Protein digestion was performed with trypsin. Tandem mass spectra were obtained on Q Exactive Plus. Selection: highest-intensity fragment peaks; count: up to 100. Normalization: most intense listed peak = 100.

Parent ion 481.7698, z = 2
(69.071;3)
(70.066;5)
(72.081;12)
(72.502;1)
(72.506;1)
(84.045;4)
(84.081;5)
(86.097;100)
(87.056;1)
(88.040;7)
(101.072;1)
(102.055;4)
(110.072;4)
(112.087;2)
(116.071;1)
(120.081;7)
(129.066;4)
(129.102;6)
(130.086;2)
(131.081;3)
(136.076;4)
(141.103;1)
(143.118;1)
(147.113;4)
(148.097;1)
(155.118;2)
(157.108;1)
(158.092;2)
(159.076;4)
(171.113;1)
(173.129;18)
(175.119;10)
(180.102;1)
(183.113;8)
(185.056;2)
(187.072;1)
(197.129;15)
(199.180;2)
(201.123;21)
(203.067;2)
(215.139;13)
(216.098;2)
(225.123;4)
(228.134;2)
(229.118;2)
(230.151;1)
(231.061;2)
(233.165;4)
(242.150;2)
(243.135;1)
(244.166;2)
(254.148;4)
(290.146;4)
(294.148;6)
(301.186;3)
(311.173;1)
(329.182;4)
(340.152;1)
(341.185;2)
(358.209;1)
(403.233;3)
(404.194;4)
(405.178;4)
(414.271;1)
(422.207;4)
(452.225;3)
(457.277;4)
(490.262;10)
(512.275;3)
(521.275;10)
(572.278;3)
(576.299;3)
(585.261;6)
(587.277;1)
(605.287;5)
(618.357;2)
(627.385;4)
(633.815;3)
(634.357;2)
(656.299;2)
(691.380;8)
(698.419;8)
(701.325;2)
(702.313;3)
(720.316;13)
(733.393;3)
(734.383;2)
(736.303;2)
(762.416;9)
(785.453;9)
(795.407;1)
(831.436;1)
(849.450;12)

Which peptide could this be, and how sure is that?
ISAGIVQM[Oxidation]K
Estimated confidence: 99%
Lower-ranked matches: none

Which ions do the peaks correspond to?
72.081 imm(V), 84.045 imm(Q-17), 84.081 imm(K-17), 86.097 imm(L/I), 101.072 imm(Q), 129.066 AG internal, 129.102 y1-18, 130.086 y1-17, 131.081 SA-28 internal, 143.118 GI-28 internal, 147.113 y1, 159.076 SA internal, 171.113 GI internal, 173.129 a2, 183.113 b2-18, 201.123 b2, 216.098 SAG internal, 228.134 VQ internal, 230.151 y2-64, 242.150 AGI internal, 244.166 a3, 254.148 b3-18, 294.148 y2, 301.186 a4, 311.173 b4-18, 329.182 b4, 358.209 y3-64, 404.194 y3-18, 405.178 y3-17, 422.207 y3, 457.277 y4-64, 521.275 y4, 627.385 y6-64, 634.357 y5, 691.380 y6, 698.419 y7-64, 762.416 y7, 785.453 y8-64, 831.436 y8-18, 849.450 y8

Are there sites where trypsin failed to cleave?
None were missed.

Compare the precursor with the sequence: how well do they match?
The error is -1.7 ppm relative to the theoretical m/z of 481.7706.